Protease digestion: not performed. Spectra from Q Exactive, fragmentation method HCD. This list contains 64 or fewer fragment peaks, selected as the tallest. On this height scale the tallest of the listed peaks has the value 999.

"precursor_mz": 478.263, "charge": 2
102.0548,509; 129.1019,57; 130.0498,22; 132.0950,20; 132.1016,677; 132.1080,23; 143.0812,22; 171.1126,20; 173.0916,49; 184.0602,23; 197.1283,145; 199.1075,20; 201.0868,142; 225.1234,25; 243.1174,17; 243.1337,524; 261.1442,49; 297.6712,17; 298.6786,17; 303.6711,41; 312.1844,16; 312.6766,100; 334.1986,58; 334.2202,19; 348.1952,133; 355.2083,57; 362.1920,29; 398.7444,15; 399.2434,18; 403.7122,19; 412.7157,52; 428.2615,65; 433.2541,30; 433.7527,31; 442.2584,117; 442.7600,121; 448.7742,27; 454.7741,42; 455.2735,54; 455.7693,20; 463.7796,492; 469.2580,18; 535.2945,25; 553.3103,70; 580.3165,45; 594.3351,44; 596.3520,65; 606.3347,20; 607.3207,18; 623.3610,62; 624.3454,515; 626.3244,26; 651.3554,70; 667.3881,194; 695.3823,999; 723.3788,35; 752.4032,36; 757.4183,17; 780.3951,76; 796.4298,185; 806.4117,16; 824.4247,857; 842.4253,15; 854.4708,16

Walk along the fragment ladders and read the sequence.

With a charge of 2+, the precursor at m/z 478.263 amounts to 954.511 Da as a neutral molecule.

The y-ion series, read from the C-terminus, with a start of 19.018 (water plus a proton):
y1 132.1016: +113.0838 = L/I
y2 261.1442: +129.0426 = E
y ion 757.4183: +496.2741 = unidentified residues
y ion 854.4708: +97.0525 = P
Interval from the last y ion to the full peptide (MH+): 101.05 = T

b ladder from the N-terminus, baseline proton = 1.007:
b2 199.1075: +198.1002 = a gap that may be P + T (this step gives no order)
b3 355.2083: +156.1008 = R
b5 553.3103: +198.1020 = a gap that may be P + T (this step gives no order)
b6 624.3454: +71.0351 = A
b7 695.3823: +71.0369 = A
b8 824.4247: +129.0424 = E
From the final b ion to the whole peptide (MH+ minus water): 113.08 = L/I

Reading, N- to C-terminus: TPR<gap 198.1020>AAEL (unresolved stretches are given as masses). Read L as L or I.

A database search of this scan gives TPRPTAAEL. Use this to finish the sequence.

The gap of 198.1020 is PT, calculated 198.100.
The peptide's calculated mass is 954.513 Da.

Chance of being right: 99%
Fragment matches: 695.3823 -> b7; 824.4247 -> b8; 132.1016 -> y1; 243.1337 -> y2-H2O; 624.3454 -> b6; 102.0548 -> imm. E; 667.3881 -> a7; 796.4298 -> a8; 201.0868 -> AE internal; 348.1952 -> b7(2+); 312.6766 -> b6(2+); 553.3103 -> b5; 596.3520 -> a6; 355.2083 -> b3; 412.7157 -> b8(2+); 261.1442 -> y2; 173.0916 -> TA internal; 594.3351 -> PRPTAA internal; 303.6711 -> b6-H2O(2+); 535.2945 -> b5-H2O; 143.0812 -> AA internal; 606.3347 -> b6-H2O; 199.1075 -> b2; 171.1126 -> a2; 403.7122 -> b8-H2O(2+); 607.3207 -> b6-NH3; 469.2580 -> prec-H2O(2+); 757.4183 -> y7; 806.4117 -> b8-H2O; 854.4708 -> y8